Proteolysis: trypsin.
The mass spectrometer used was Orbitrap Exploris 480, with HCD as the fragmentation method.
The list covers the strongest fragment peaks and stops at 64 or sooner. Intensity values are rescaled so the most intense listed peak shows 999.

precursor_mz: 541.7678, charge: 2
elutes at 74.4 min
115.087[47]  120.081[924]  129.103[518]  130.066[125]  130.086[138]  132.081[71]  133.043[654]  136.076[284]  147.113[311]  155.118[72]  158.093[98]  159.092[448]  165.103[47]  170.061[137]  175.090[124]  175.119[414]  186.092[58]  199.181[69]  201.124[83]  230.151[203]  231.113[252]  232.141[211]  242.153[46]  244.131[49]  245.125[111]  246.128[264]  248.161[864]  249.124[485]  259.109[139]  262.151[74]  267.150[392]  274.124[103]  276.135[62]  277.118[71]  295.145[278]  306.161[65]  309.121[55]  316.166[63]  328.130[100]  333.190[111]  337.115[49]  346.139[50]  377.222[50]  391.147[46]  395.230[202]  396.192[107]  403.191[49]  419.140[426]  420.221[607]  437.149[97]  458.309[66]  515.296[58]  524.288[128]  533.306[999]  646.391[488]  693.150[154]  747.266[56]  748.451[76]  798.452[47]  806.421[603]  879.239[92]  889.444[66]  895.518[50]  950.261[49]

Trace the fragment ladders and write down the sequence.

The precursor is at m/z 541.7678, its charge is 2+, and its neutral mass is 1081.521 Da.

The y series goes from the C-terminus, and its starting value is water plus a proton (19.018):
y1 175.119: +156.101 = R
y2 262.151: +87.032 = S
y3 333.190: +71.039 = A
y4 420.221: +87.031 = S
y5 533.306: +113.085 = L/I
y6 646.391: +113.085 = L/I
y7 806.421: +160.030 = C(+57.02)
What is left from the last y ion to MH+: 276.11 = perhaps E + F (order unknown)

b series from the N-terminal end, starting value H+ (1.007):
b2 277.118: +276.111 = perhaps E + F (order unknown)
b3 437.149: +160.031 = C(+57.02)

Reading, N- to C-terminus: {276.111}C(cam)LLSASR (unresolved stretches are given as masses). Mass does not tell L from I, so L stands for either.

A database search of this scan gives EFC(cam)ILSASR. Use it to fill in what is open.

276.111 = EF (calculated 276.111)
Total: 1081.523 Da calculated, 1081.521 Da from the precursor.

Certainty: 0.99
Identified fragments:
F immonium 120.081
C(cam) immonium 133.043
y1-NH3 158.093
y1 175.119
int LS 201.124
y2-NH3 245.125
int C(cam)I-CO 246.128
a2 249.124
b2-H2O 259.109
y2 262.151
int C(cam)I 274.124
b2 277.118
y3-NH3 316.166
y3 333.190
y4-NH3 403.191
b3-H2O 419.140
y4 420.221
b3 437.149
y5-H2O 515.296
y5 533.306
y6 646.391
y7 806.421